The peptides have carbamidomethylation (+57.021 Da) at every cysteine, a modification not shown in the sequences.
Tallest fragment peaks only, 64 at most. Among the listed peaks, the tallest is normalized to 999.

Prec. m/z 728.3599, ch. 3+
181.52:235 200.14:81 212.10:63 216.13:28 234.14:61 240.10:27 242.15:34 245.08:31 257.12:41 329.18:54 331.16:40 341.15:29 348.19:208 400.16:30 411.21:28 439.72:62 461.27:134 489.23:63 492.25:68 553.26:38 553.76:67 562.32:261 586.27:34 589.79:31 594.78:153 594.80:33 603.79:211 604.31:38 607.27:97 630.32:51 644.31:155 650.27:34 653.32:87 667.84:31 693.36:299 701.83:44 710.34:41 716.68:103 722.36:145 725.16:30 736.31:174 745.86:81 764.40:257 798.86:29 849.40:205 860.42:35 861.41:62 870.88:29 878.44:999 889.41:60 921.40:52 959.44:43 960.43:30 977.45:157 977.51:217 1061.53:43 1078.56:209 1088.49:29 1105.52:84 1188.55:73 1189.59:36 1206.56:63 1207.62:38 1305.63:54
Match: AKEYDELQQTVNAMTLNSK
P(correct): 0.99
PTMs: none; Formula: C92H151N25O34S; Theoretical neutral mass: 2182.0576 Da; Precursor error: +0.1 ppm; Bond coverage: 16 of 18; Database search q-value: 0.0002; Neutral mass: 2182.058 Da
Fragment annotation:
234.14 → y2
348.19 → y3
461.27 → y4
562.32 → y5
693.36 → y6
764.40 → y7
878.44 → y8
439.72 → y8^2
977.51 → y9
1078.56 → y10
667.84 → y12^2
200.14 → b2
329.18 → b3
492.25 → b4
607.27 → b5
736.31 → b6
849.40 → b7
977.45 → b8
489.23 → b8^2
1105.52 → b9
553.26 → b9^2
1206.56 → b10
603.79 → b10^2
1305.63 → b11
653.32 → b11^2
710.34 → b12^2
745.86 → b13^2
216.13 → y2-H2O
331.16 → y3-NH3
860.42 → y8-H2O
861.41 → y8-NH3
1061.53 → y10-NH3
1189.59 → y11-NH3
594.80 → y11-H2O^2
959.44 → b8-H2O
960.43 → b8-NH3
1088.49 → b9-NH3
1188.55 → b10-H2O
594.78 → b10-H2O^2
644.31 → b11-H2O^2
701.83 → b12-NH3^2
722.36 → precursor-H2O^3
242.15 → LQ internal
245.08 → DE internal
257.12 → QQ internal

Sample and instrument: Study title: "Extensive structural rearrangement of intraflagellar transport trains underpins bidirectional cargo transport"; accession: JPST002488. The sample was obtained from Chlamydomonas reinhardtii. Recorded for this sample: strain: CC-4422 (dhc1b-3, mt+); genotype: dhc1b-3 temperature-sensitive dynein-2 heavy chain mutant; material: cilia; treatment: 34 °C for 10 hours, in situ DSSO cross-linking; medium: Tris-acetate-phosphate (TAP); extract: DSSO cross-linked peptides, size exclusion chromatography fraction; fraction: SEC C4. Cleavage enzyme: trypsin. The experiment used Orbitrap Eclipse as its mass spectrometer.